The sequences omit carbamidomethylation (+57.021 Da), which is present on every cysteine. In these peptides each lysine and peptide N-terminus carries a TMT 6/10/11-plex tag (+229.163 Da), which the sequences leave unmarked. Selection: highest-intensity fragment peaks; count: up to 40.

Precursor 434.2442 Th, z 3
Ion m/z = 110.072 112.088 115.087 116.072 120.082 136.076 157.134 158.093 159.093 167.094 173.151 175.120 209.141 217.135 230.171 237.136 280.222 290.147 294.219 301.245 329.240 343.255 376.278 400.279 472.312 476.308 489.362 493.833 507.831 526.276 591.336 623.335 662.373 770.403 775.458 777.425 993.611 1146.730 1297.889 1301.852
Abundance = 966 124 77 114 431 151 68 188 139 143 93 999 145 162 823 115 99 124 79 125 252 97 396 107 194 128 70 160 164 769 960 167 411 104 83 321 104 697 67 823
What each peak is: y1 +R (175.120) | y2 +D (290.147) | y4 +HV (526.276) | b1 +V (329.240) | b2 +F (476.308) | b3 +N[Deamidated] (591.336) | b4 +A (662.373) | b5 +I (775.458) | y1-17 (158.093) | a1 (301.245) | int(HV-28) (209.141) | int(HV) (237.136) | immonium H (110.072) | immonium R-17 (112.088) | immonium F (120.082) | cleaved tag (230.171)
Leading candidate: VFN[Deamidated]AIHVDR
Estimated confidence: almost certain
Competing matches: -
Modified residues: deamidation on N3; Elemental formula: C56[13C]4H94N15[15N]O16; Matched intensity: 59%; From protein: Thiol:disulfide interchange protein (H16_A0161, Q0KFA8); Neutral mass: 1299.711 Da

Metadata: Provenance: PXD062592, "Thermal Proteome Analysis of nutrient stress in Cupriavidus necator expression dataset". The sample was sourced from Cupriavidus necator H16. Sample details: strain: H16; material: cells. Protease used: trypsin. Instrument | Q Exactive. Processing: isotope clusters collapsed and converted to charge 1; other peaks left as measured.